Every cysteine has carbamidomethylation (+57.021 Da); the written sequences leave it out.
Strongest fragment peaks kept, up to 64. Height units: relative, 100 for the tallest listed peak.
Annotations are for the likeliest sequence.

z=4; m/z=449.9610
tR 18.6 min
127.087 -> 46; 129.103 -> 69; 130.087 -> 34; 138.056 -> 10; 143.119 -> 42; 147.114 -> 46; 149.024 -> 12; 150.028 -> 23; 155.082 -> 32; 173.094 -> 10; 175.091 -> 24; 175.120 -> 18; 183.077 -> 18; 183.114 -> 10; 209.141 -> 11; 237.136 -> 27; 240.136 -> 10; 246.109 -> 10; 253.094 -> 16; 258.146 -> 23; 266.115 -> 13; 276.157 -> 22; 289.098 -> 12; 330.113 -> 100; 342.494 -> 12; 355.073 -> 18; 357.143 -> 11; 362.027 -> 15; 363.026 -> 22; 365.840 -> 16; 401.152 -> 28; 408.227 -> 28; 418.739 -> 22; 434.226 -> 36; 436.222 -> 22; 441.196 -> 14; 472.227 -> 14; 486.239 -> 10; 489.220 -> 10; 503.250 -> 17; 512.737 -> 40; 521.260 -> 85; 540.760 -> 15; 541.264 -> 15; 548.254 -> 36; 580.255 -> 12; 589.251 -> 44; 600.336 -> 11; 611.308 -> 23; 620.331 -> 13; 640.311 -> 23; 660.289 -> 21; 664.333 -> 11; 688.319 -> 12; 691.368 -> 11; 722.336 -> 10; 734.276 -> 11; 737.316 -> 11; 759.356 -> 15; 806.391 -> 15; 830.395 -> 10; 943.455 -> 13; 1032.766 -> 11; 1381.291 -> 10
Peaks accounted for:
129.103 → y1-H2O
130.087 → y1-NH3
147.114 → y1
173.094 → a2
183.077 → b2-H2O
246.109 → int(SGT)
253.094 → int(HD)
258.146 → y2-H2O
276.157 → y2
330.113 → b3-H2O
401.152 → b4-H2O
434.226 → y4
472.227 → y9++
503.250 → y5-H2O
521.260 → y5
540.760 → y10++
541.264 → y10++ M+1
580.255 → b11-H2O++
589.251 → b11++
620.331 → y6
640.311 → y12++
691.368 → y7
806.391 → y8
943.455 → y9
Putative peptide: EAM[+15.9949]AVAQHHDAVSGTEK - confident
Chemical formula: C73H117N23O28S; Error: -0.6 ppm; Intensity explained: 49%; Bond coverage: 10 of 16; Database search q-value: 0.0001; Source protein: Alpha-mannosidase (MAN2B1, A0A671TUR6); Protein positions: 422-438; Species: Sparus aurata; Precursor neutral mass: 1795.815 Da; Order not shown by the fragments: E1-V5, A6-Q7, G14-T15

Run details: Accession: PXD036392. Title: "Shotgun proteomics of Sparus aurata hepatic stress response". Organism of origin: Sparus aurata. Protease: trypsin. Run on Q Exactive.